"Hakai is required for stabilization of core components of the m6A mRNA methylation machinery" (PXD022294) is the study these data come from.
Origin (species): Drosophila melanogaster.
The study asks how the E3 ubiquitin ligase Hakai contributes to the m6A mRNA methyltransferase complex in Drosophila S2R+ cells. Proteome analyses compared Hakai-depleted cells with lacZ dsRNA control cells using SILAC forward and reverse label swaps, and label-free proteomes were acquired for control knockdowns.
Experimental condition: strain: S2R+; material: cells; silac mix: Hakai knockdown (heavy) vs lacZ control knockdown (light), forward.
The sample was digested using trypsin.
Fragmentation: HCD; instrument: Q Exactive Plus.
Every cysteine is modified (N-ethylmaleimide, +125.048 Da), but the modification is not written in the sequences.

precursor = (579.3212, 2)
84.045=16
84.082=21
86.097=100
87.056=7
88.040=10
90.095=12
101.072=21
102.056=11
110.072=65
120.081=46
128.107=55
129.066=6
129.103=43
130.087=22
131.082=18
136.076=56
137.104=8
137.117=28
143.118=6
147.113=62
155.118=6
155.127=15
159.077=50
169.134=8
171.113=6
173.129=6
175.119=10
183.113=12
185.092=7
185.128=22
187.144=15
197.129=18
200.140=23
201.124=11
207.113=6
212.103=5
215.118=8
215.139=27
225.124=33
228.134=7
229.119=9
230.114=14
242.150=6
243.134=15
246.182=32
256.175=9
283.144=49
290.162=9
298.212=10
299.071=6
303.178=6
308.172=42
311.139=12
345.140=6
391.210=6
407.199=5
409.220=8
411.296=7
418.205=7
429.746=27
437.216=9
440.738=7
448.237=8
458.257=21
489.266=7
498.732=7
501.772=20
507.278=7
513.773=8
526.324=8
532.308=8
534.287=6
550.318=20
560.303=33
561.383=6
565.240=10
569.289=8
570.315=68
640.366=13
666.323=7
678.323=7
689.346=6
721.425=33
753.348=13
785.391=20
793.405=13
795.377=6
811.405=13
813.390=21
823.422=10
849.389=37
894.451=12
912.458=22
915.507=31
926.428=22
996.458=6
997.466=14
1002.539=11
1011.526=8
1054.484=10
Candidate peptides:
#1 [Acetyl]-ISGHGTAFVVK, probability 70%
#2 another sequence or form, probability 30%
Precursor neutral mass: 1156.628 Da
Annotation: 86.097 (imm. L/I), 570.315 (precursor-H2O++), 110.072 (imm. H), 147.113 (y1+), 128.107 (a1+), 159.077 (int. GT), 120.081 (imm. F), 129.103 (y1-H2O+), 721.425 (y7+), 225.124 (b2-H2O+), 246.182 (y2+), 915.507 (y9+), 429.746 (y8++), 215.139 (a2+), 912.458 (b9+), 130.087 (y1-NH3+), 84.082 (imm. K-NH3), 458.257 (y9++), 813.390 (b8+), 501.772 (y10++), 785.391 (a8+), 131.082 (int. GT-CO), 243.134 (b2+), 230.114 (int. GTA), 894.451 (b9-H2O+), 1002.539 (y10+), 437.216 (b4+), 409.220 (a4+), 1011.526 (b10+), 666.323 (b7+), 795.377 (b8-H2O+), 212.103 (int. GTA-H2O), 407.199 (b8++)